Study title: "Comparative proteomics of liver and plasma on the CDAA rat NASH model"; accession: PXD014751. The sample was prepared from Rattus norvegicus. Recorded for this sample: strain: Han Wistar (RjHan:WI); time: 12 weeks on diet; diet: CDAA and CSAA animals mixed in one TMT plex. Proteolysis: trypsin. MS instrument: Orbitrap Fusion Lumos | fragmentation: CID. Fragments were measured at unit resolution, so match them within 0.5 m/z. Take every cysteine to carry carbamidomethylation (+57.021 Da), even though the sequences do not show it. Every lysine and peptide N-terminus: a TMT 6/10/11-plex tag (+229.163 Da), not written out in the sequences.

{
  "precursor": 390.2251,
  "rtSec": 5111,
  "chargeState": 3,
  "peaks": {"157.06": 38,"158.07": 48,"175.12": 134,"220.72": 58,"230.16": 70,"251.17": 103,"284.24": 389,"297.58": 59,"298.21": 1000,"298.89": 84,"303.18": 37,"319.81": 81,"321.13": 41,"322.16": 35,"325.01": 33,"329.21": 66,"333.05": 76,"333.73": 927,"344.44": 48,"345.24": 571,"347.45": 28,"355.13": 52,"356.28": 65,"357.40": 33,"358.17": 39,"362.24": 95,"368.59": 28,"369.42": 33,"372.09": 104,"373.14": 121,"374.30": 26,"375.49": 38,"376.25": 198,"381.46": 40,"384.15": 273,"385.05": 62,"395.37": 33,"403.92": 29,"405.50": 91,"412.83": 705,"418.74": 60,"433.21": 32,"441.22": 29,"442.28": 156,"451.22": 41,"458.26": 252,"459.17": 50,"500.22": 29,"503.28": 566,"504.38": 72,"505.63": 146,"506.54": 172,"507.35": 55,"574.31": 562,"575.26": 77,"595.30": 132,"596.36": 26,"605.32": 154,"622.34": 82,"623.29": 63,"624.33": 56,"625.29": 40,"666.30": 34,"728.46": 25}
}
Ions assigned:
* 175.12 = y1 +R
* 333.05 = y3 +SA
* 503.28 = y5 +VA
* 574.31 = y6 +A
* 728.46 = y8 +GP
* 441.22 = b3 +GGP
* 595.30 = b5 +GP
* 298.21 = b5(2+)
* 666.30 = b6 +A
* 333.73 = b6(2+)
* 504.38 = y5+i
* 575.26 = y6+i
* 596.36 = b5+i
Best hit: GGPGPAVASAR - firm
Modified residues: only the fixed ones; Elemental formula: C47[13C]4H86N15[15N]O15; Monoisotopic mass: 1167.6563 Da; Matched intensity: 41%; Bond coverage: 5 of 10; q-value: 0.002; Species: Rattus norvegicus; Observed mass: 1167.653 Da